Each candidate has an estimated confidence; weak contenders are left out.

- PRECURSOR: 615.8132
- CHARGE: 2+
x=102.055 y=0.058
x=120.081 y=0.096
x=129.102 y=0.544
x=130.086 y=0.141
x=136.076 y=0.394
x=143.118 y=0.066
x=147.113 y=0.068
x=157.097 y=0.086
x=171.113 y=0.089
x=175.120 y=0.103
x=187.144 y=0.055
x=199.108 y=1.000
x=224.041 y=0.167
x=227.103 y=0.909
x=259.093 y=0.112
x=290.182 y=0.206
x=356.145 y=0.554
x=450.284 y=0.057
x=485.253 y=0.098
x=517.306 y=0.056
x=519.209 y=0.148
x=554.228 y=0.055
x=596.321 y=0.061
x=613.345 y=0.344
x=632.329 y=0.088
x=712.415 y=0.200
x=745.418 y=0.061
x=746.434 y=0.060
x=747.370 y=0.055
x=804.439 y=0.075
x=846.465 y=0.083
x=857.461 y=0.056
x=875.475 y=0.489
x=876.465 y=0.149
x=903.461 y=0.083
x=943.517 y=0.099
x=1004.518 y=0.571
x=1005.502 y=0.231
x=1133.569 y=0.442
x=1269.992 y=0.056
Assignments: 147.113 = y1 +K, 450.284 = y3 +FR, 613.345 = y4 +Y, 712.415 = y5 +V, 875.475 = y6 +Y, 1004.518 = y7 +E, 1133.569 = y8 +E, 227.103 = b2 +PE, 356.145 = b3 +E, 519.209 = b4 +Y, 129.102 = y1-18, 130.086 = y1-17, 596.321 = y4-17, 199.108 = a2, 259.093 = internal-EE, 102.055 = E immonium, 120.081 = F immonium, 136.076 = Y immonium
Best hit: PEEYVYFRK (prob. 99%)
PTMs: none
Formula: C59H83N13O16
Calculated mass: 1229.6081 Da
Mass error: +3.1 ppm
Matched intensity: 75%
Bonds covered: 7 of 8
From protein: Alanine dehydrogenase (ald, Q08352)
Observed mass: 1229.612 Da
Peptide ends: one end was not made by the enzyme

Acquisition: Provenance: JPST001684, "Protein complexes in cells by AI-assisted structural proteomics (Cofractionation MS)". The analysed material came from Bacillus subtilis subsp. subtilis str. 168. Conditions of this sample: strain: 168. The peptides come from proteins digested with trypsin. MS instrument: Q Exactive.